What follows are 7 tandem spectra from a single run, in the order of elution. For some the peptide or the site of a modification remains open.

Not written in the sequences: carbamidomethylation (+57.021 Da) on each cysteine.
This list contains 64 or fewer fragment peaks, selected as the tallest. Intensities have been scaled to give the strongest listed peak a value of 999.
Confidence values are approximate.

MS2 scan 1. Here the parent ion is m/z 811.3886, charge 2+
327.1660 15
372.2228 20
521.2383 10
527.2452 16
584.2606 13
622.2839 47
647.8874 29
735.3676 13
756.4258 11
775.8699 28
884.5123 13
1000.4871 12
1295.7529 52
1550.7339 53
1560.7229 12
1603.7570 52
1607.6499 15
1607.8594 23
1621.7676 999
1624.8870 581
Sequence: APGTAEGTTTITQDMK
P(correct): 90%
Close rivals: none
Peaks accounted for: 521.2383 [y4], 622.2839 [y5], 735.3676 [y6], 1550.7339 [y15], 775.8699 [y15++], 327.1660 [b4], 527.2452 [b6], 584.2606 [b7], 1000.4871 [b11], 1621.7676 [precursor]

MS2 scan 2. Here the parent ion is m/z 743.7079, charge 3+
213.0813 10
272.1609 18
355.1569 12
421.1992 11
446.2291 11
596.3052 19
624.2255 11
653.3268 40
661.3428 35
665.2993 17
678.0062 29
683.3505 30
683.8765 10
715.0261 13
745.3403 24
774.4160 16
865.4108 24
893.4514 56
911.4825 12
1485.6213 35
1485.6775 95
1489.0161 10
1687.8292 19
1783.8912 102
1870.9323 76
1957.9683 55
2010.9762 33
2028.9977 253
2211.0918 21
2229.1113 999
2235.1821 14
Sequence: SIASSPNAHPEQVHLCVGAVR
P(correct): 90%
Close rivals: none
Peaks accounted for: 661.3428 [y6], 774.4160 [y7], 911.4825 [y8], 1783.8912 [y16], 1870.9323 [y17], 1957.9683 [y18], 653.3268 [y18+++], 2028.9977 [y19], 272.1609 [b3], 446.2291 [b5], 865.4108 [b9], 2010.9762 [y19-H2O], 2229.1113 [precursor]

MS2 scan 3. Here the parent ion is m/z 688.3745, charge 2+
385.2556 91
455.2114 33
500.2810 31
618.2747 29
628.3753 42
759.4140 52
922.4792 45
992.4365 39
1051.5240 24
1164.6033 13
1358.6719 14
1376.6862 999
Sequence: TDTVVAEQIASLK picked at isotope +1
P(correct): 30%
Close rivals: none
Peaks accounted for: none

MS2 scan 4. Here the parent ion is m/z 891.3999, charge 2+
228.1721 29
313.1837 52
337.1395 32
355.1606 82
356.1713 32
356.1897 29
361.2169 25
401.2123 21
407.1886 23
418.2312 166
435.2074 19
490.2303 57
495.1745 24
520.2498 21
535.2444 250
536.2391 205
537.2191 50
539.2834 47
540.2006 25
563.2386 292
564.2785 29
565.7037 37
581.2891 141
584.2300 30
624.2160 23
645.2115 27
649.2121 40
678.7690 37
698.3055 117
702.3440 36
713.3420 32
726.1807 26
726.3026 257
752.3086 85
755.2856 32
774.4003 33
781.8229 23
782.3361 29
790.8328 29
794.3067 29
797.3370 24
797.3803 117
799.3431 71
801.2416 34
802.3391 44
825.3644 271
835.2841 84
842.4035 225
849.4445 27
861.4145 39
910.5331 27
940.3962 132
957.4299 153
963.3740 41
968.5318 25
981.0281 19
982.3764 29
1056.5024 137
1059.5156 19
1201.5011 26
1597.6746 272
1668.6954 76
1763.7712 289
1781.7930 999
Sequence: LAPQEYVDNFYGDVK, carrying an aluminium ion in place of three protons (+23.958 Da) at an undetermined site
P(correct): 90%
Close rivals: none
Peaks accounted for: 418.2312 [y4], 581.2891 [y5], 842.4035 [y7], 957.4299 [y8], 1056.5024 [y9], 1597.6746 [y13], 799.3431 [y13++], 1668.6954 [y14], 563.2386 [b5], 726.3026 [b6], 825.3644 [b7], 940.3962 [b8], 1201.5011 [b10], 228.1721 [y2-H2O], 520.2498 [y9-NH3++], 790.8328 [y13-NH3++], 535.2444 [a5], 698.3055 [a6], 797.3803 [a7], 1781.7930 [precursor]

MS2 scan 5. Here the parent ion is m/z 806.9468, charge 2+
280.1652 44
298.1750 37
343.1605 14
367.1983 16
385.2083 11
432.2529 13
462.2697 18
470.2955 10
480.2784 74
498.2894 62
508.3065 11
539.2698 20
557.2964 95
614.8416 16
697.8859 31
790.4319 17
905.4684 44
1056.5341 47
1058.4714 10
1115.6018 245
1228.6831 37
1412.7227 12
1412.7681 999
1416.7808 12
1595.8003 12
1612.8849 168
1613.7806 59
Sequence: TVPSLPLN[Deamidated]GTTVIGSR
P(correct): 90%
Close rivals: none
Peaks accounted for: 432.2529 [y4], 790.4319 [y8], 905.4684 [y9], 1115.6018 [y11], 1228.6831 [y12], 614.8416 [y12++], 1412.7681 [y14], 298.1750 [b3], 385.2083 [b4], 498.2894 [b5], 697.8859 [y14-H2O++], 280.1652 [b3-H2O], 367.1983 [b4-H2O], 480.2784 [b5-H2O], 470.2955 [a5], 1612.8849 [precursor], 508.3065 [PSLPL internal]

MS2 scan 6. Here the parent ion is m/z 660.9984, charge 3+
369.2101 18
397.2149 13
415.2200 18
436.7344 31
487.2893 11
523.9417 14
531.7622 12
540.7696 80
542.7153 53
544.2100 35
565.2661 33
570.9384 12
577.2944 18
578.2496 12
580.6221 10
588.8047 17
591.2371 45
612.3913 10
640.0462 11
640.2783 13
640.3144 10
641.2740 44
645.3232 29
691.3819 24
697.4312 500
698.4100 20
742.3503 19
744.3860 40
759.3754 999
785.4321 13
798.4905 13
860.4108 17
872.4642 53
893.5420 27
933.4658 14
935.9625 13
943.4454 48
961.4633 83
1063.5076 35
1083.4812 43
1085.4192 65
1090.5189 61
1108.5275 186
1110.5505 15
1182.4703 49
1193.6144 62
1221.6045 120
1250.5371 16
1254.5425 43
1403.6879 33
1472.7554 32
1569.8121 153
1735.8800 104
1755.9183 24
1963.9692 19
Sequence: VKGEYPADTFLPPFENR picked at isotope +1
P(correct): 90%
Close rivals: none
Peaks accounted for: 565.2661 [y4], 759.3754 [y6], 872.4642 [y7], 436.7344 [y7++], 1403.6879 [y12], 577.2944 [b5], 860.4108 [b8], 961.4633 [b9], 1108.5275 [b10], 1221.6045 [b11], 742.3503 [y6-NH3], 943.4454 [b9-H2O], 1090.5189 [b10-H2O], 933.4658 [a9], 1193.6144 [a11], 645.3232 [PADTFL internal]

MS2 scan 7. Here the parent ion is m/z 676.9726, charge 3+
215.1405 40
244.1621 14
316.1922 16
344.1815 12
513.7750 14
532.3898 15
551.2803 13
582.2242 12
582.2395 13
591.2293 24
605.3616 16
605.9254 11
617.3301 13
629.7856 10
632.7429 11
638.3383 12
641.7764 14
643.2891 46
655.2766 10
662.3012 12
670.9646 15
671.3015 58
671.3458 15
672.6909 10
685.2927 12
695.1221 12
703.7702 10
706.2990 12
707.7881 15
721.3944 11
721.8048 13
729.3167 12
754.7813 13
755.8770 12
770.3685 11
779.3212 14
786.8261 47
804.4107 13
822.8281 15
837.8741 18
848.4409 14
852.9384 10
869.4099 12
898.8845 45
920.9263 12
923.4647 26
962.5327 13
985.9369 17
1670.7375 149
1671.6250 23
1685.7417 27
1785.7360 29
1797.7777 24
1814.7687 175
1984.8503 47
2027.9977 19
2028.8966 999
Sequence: TLELDDNDNLQDTFIPK + a calcium ion in place of two protons (+37.947 Da) (site open)
P(correct): 40%
Close rivals: none
Peaks accounted for: 244.1621 [y2], 605.3616 [y5], 848.4409 [y7], 729.3167 [y12++], 786.8261 [y13++], 1685.7417 [y14], 1814.7687 [y15], 643.2891 [y16+++], 215.1405 [b2], 344.1815 [b3], 1785.7360 [b15], 1797.7777 [y15-NH3], 898.8845 [y15-H2O++], 316.1922 [a3], 670.9646 [precursor-H2O+++], 671.3015 [precursor-NH3+++], 2028.8966 [precursor]

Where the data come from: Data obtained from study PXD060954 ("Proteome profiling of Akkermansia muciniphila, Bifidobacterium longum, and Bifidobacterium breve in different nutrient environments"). Derived from Akkermansia muciniphila ATCC BAA-835. Recorded for this sample: strain: ATCC BAA-835; treatment: monoculture; medium: BHI base medium; material: cell pellet; time: 24 h. The peptides result from digestion with trypsin. Measurements were performed with timsTOF Pro as the instrument.